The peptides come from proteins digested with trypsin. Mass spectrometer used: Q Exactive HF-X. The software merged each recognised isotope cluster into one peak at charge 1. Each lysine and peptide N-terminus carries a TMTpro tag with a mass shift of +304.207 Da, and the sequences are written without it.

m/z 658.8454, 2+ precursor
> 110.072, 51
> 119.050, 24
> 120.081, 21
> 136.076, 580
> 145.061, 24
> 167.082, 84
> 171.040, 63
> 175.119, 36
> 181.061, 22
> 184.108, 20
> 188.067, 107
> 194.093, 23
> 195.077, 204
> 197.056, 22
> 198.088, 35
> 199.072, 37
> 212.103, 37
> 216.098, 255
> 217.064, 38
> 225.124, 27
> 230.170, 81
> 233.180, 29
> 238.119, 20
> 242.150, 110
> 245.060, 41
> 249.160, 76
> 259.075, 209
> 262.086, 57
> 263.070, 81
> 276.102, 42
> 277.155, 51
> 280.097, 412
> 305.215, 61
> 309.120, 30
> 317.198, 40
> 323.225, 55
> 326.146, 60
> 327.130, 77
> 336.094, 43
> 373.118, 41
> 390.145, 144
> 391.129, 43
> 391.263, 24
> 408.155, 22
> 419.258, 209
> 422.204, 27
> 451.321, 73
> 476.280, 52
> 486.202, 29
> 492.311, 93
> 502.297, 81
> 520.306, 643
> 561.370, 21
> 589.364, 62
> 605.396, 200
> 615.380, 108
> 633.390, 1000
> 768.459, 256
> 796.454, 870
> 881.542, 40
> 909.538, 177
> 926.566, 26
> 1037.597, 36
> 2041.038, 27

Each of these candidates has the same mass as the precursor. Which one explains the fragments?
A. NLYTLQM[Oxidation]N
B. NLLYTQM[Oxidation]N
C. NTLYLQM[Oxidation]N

Choose C, NTLYLQM[Oxidation]N.

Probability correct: 0.99
Annotated peaks: 633.390 (b3); 796.454 (b4); 520.306 (b2); 136.076 (imm(Y)); 280.097 (y2); 768.459 (a4); 216.098 (y2-64); 419.258 (b1); 605.396 (a3); 909.538 (b5); 390.145 (y3-18); 242.150 (int LQ); 615.380 (b3-18); 492.311 (a2); 263.070 (y2-17); 502.297 (b2-18); 249.160 (int LY-28); 305.215 (intact tag); 262.086 (y2-18); 277.155 (int LY); 391.129 (y3-17); 276.102 (int QM[Oxidation]); 881.542 (a5); 1037.597 (b6); 391.263 (a1); 408.155 (y3)